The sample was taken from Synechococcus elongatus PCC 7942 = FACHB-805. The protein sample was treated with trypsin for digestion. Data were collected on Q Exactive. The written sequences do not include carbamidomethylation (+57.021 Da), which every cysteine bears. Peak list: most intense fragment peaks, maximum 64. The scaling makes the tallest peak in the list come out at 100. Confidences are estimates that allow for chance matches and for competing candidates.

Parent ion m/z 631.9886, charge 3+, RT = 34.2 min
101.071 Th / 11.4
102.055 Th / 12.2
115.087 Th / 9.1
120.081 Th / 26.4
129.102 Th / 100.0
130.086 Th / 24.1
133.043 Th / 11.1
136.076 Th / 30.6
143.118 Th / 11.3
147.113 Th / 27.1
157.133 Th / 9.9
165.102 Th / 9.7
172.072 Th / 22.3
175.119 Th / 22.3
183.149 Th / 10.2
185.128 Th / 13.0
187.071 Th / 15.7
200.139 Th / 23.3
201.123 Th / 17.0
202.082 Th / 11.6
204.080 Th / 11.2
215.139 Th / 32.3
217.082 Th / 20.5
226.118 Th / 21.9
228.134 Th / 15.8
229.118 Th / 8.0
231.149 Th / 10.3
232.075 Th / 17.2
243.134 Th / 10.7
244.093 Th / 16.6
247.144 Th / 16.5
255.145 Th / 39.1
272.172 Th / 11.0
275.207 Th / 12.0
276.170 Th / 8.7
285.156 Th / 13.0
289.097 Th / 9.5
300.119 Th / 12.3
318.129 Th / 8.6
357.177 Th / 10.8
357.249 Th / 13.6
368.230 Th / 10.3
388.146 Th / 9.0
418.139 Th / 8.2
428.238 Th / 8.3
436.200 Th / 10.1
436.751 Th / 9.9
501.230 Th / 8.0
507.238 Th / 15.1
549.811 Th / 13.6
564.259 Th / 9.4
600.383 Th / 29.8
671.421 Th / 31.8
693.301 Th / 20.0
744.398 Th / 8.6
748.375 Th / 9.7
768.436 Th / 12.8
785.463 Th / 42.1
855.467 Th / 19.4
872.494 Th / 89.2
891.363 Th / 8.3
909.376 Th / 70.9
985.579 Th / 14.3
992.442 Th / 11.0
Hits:
  KFCAGETDISNASRPIK - 0.99
Modified residues: only the fixed ones
Theoretical neutral mass: 1892.9414 Da
Precursor mass error: +1.3 ppm
Explained intensity: 61%
Backbone bonds with an ion: 12 of 16
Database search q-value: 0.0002
Protein match: Phosphate-binding protein (Synpcc7942_2444, Q31KE5)
Protein's organism: Synechococcus elongatus
Order not fixed by the main ion series: K1-F2, T7-D8, S13-R14, P15-I16
Peak labels: y1-H2O at 129.102; y8 at 872.494; b8 at 909.376; y7 at 785.463; y6 at 671.421; y5 at 600.383; y1 at 147.113; F immonium at 120.081; y1-NH3 at 130.086; internal-TD at 217.082; b6 at 693.301; y8-NH3 at 855.467; internal-CA at 232.075; internal-IS at 201.123; internal-GE at 187.071; b4 at 507.238; y9 at 985.579; y3 at 357.249; y7-NH3 at 768.436; E immonium at 102.055; internal-SN at 202.082; internal-CA-CO at 204.080; C(cam) immonium at 133.043; b3 at 436.200; y8^2+ at 436.751; internal-CAG at 289.097; b5 at 564.259; b2 at 276.170; b8-H2O at 891.363; y8-NH3^2+ at 428.238; internal-CAGE at 418.139; internal-DI at 229.118